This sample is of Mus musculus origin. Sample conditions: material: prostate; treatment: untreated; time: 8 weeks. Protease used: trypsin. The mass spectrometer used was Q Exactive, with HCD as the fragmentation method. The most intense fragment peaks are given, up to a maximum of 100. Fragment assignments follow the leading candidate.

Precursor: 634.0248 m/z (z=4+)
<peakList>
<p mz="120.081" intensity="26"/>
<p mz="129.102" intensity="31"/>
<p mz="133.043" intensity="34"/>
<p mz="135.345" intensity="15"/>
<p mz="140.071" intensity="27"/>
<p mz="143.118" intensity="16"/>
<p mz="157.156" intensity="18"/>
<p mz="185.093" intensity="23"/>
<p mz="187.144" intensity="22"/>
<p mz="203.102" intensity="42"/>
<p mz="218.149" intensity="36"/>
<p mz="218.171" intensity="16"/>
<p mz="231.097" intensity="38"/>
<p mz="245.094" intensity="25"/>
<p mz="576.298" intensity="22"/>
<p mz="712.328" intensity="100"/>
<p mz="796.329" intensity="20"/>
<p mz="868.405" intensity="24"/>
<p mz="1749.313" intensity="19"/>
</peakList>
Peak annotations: y4 576.298, y6 +YE 868.405, y11²⁺ 712.328, b2 +TE 231.097, a2 203.102, int. PM(ox) 245.094, imm C(cam) 133.043
Top candidate: TETLC(cam)PM(ox)TC(cam)PPHSHYELC(cam)QR
Conf.: weak, 60%
Not ruled out: something else, weak, 40%